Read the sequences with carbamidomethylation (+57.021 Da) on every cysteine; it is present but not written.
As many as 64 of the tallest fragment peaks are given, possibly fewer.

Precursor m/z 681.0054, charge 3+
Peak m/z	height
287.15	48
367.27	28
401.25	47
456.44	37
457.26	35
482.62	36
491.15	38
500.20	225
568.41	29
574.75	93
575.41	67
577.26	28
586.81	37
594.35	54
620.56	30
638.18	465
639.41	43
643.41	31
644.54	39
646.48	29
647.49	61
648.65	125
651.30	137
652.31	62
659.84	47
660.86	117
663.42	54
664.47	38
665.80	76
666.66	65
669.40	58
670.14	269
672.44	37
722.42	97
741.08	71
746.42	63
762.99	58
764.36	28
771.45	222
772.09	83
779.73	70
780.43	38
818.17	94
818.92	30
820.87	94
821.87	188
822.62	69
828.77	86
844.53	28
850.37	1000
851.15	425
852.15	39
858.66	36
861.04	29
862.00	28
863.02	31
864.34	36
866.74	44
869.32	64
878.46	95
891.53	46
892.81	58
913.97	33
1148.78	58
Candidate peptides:
- (carb)-GDANVFVFPSLEAGNIGYK (0.90)
Modified residues: carbamylation on the N-terminus; Formula: C93H137N23O29; Calculated monoisotopic mass: 2039.9953 Da; Share of listed intensity explained: 25%; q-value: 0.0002; Organism: Bacillus subtilis; Precursor neutral mass: 2039.994 Da; Order not shown by the fragments: G1-A3, F6-V7, P9-E12, N15-I16, G17-K19
Ions assigned: 367.27 -> y3; 594.35 -> y5; 651.30 -> y6; 722.42 -> y7; 574.75 -> y11 2+; 648.65 -> y12 2+; 771.45 -> y14 2+; 820.87 -> y15 2+; 878.46 -> y16 2+; 287.15 -> b3; 401.25 -> b4; 500.20 -> b5; 746.42 -> b7; 577.26 -> y5-NH3; 828.77 -> b16-H2O 2+; 652.31 -> y6 isotope

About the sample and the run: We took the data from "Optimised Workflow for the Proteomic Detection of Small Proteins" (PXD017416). Sample origin: Bacillus subtilis subsp. subtilis str. 168. Experimental condition: strain: 168 trp+; material: cells; extract: Lys-C digest; method: LTQ Orbitrap Elite, CID. Fragmentation type: CID. Fragment m/z values are accurate only to about 0.5.